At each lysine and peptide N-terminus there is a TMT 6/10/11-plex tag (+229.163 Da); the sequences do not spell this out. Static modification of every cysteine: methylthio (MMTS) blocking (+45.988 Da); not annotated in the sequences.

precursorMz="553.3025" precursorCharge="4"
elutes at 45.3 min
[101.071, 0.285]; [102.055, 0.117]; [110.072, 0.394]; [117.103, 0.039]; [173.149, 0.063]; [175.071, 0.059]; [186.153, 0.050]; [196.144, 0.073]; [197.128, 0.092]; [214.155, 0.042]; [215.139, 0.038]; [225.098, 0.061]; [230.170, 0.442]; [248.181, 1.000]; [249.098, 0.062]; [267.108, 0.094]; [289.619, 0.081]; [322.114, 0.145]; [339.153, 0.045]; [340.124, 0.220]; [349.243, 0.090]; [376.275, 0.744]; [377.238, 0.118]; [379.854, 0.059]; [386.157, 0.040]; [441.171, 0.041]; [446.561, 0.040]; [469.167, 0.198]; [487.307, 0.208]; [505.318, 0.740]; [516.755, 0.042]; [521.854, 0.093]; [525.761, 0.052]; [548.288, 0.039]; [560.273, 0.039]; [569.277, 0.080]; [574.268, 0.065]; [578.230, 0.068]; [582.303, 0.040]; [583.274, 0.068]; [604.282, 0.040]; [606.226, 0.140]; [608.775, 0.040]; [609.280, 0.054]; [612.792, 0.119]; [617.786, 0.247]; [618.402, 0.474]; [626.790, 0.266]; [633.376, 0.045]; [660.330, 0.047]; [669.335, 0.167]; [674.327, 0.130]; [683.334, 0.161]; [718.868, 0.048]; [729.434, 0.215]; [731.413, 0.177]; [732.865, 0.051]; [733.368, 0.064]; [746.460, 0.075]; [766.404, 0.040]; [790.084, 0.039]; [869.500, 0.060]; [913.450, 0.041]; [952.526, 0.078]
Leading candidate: DSHEHVSGSSIVQLEK
Est. probability: 0.99
Molecular formula: C89[13C]8H158N24[15N]2O32 | Calculated monoisotopic mass: 2209.1745 Da | Error: +2.9 ppm | Share of listed intensity explained: 55% | Bond coverage: 7 of 15 | Measured neutral mass: 2209.181 Da | Order not fixed by the main ion series: D1-S9
Peak identities:
376.275,y1+
505.318,y2+
618.402,y3+
746.460,y4+
583.274,b9++
626.790,b10++
683.334,b11++
732.865,b12++
487.307,y2-H2O+
729.434,y4-NH3+
574.268,b9-H2O++
617.786,b10-H2O++
674.327,b11-H2O++
175.071,int SS
225.098,int SH
249.098,int HE-H2O
267.108,int HE
101.071,Imm-Q
102.055,Imm-E
110.072,Imm-H
230.170,cleaved tag
733.368,b12++ 13C

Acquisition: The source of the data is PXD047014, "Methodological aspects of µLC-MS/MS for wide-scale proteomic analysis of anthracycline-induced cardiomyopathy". Sampled organism(s): Oryctolagus cuniculus. Experimental condition: strain: New Zealand White; material: left ventricular myocardium; tmt channels: daunorubicin-treated and saline control, 3 animals each. Protein cleavage by trypsin. MS2 spectra: HCD, acquired on Q Exactive.